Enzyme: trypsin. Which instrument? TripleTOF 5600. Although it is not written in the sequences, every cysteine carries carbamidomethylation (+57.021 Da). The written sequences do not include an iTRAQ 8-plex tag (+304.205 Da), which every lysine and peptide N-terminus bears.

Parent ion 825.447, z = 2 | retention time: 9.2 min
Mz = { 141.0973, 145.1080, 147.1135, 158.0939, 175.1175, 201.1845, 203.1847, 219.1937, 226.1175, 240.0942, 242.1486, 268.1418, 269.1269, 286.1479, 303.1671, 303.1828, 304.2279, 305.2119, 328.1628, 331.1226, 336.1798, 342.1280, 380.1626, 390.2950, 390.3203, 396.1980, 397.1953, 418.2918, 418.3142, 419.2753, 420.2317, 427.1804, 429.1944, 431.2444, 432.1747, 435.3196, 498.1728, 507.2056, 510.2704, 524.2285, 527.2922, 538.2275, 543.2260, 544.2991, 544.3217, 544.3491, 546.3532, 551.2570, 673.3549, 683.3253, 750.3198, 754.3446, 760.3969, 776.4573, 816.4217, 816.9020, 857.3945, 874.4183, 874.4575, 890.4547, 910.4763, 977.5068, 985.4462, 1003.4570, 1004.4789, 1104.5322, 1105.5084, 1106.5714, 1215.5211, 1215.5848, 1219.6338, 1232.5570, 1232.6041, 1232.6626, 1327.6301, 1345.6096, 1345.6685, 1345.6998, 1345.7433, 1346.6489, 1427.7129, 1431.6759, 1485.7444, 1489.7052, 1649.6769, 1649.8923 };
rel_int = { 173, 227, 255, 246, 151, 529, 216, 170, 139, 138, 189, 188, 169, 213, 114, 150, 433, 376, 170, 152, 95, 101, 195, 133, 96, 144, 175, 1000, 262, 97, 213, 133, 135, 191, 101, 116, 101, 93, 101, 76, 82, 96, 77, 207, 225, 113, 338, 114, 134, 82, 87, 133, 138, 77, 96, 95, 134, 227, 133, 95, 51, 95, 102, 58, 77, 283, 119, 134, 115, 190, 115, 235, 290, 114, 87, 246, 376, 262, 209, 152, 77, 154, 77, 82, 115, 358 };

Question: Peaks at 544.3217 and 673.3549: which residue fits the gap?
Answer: Gap 129.0332: glutamate (E), residue mass 129.0426.

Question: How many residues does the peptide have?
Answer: 11 residues long.

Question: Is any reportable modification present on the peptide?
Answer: No, there is none to report.

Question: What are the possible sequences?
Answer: LQTENSELQQR (very strong)

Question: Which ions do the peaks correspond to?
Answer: 175.1175 y1, 303.1828 y2, 431.2444 y3, 544.3217 y4, 673.3549 y5, 760.3969 y6, 1104.5322 y9, 1232.6041 y10, 418.2918 b1, 546.3532 b2, 776.4573 b4, 977.5068 b6, 1106.5714 b7, 1219.6338 b8, 158.0939 y1-NH3, 286.1479 y2-NH3, 527.2922 y4-NH3, 857.3945 y7-NH3, 390.2950 a1, 816.4217 p-H2O++, 432.1747 internal TENS, 305.2119 intact tag

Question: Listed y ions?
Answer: y1, y2, y3, y4, y5, y6, y9 and y10.

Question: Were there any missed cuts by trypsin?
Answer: There are none.

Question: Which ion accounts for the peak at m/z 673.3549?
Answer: The signal at m/z 673.3549 is annotated y5: the last 5 residues (ELQQR), charge 1+.

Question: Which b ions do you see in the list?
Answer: b1, b2, b4, b6, b7 and b8.